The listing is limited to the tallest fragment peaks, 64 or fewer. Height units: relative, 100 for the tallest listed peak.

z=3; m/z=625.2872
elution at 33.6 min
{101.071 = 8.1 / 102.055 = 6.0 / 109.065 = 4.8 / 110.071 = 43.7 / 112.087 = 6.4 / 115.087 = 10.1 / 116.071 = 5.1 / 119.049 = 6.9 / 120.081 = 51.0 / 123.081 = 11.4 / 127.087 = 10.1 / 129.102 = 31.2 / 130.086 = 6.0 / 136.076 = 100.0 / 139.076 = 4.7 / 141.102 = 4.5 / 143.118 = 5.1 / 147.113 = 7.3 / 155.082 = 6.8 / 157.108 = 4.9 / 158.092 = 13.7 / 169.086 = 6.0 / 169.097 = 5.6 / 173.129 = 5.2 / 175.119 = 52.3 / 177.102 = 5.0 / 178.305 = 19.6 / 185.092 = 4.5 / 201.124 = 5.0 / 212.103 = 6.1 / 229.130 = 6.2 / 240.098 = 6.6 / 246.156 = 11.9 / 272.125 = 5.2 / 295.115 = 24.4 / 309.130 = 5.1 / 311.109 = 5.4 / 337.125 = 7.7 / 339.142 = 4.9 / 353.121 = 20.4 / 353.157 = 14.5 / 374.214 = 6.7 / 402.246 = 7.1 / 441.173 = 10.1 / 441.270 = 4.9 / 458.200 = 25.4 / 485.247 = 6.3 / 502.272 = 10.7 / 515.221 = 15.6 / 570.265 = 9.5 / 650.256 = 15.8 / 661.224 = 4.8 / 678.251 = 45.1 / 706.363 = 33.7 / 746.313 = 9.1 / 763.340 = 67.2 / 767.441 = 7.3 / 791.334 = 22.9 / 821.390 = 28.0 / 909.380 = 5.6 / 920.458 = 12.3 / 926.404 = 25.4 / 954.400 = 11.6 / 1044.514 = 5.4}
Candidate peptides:
1. RGEDGM[Dioxidation]LYVDGFQQAR (confidence 0.90)
PTMs: dioxidation on M6; Elemental formula: C78H120N24O28S; Error: -1.4 ppm; Bond coverage: 11 of 15; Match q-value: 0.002; From protein: Laminin subunit alpha (O3P69_010835, A0AAW0TGI6); Location: 3430-3445; Neutral mass: 1872.840 Da; Residues whose order the peaks leave open: R1-D4, G11-F12
What each peak is: Y immonium = 136.076, a7 = 763.340, y1 = 175.119, F immonium = 120.081, b6 = 678.251, y6 = 706.363, y7 = 821.390, b4 = 458.200, a8 = 926.404, b7 = 791.334, a6 = 650.256, b5 = 515.221, y1-NH3 = 158.092, y8 = 920.458, y2 = 246.156, b8 = 954.400, y4 = 502.272, b4-NH3 = 441.173, Q immonium = 101.071, y3 = 374.214, R-NH3 immonium = 112.087, y4-NH3 = 485.247, y2-NH3 = 229.130, E immonium = 102.055, int(VDG) = 272.125, y1-H2O = 157.108, b6-NH3 = 661.224

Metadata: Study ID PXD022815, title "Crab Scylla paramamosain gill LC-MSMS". The sample analysed here came from Scylla paramamosain. The proteins underwent trypsin digestion. Note that the data were acquired on Orbitrap Fusion Lumos with HCD fragmentation.